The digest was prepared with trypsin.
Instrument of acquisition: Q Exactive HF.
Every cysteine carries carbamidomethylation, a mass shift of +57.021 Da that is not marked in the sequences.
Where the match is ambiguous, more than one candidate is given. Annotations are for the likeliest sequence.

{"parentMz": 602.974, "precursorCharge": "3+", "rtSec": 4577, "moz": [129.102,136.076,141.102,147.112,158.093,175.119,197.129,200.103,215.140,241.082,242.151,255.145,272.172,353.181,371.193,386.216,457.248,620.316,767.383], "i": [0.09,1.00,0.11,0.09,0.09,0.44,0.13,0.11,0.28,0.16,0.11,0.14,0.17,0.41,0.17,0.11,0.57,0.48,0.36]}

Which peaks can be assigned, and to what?
y(1)	175.12
y(2)	272.17
y(3)	386.22
y(4)	457.25
y(5)	620.32
y(6)	767.38
b(3)	371.19
y(1)-NH3	158.09
y(2)-NH3	255.15
b(3)-H2O	353.18
a(2)	215.14
AQ internal	200.10
LQ internal	242.15
Y immonium	136.08

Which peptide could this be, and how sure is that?
ELQLVEAQEFYANPR
How sure: 99%

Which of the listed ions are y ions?
y1, y2, y3, y4, y5 and y6.

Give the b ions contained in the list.
b3.

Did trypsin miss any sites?
There are none.

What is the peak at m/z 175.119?
Ion: y(1). m/z: 175.119. Corresponds to the last residue (R), charge 1+.